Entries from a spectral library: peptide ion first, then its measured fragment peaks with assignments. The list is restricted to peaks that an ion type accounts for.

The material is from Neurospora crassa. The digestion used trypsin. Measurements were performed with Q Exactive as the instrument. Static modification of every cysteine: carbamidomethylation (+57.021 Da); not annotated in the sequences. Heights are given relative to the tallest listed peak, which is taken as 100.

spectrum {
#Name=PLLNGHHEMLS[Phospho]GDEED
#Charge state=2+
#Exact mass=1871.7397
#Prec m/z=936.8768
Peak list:
[102.0560 27] = E immonium
[110.0720 22] = H immonium
[134.0450 17] = y1
[183.1490 100] = a2
[211.1440 72] = b2
[241.0820 15] = int. EE-H2O
[245.0770 39] = y2-H2O
[259.0940 11] = int. EE
[324.2280 11] = b3
[374.1190 8] = y3-H2O
[449.7300 16] = b8++
[515.2520 8] = b9++
[632.3540 14] = b6
[692.3310 25] = b13-H3PO4++
[756.8490 10] = b14-H3PO4++
[769.4170 9] = b7
[898.4570 19] = b8
[1029.4960 14] = b9
}
Match confidence: 0.99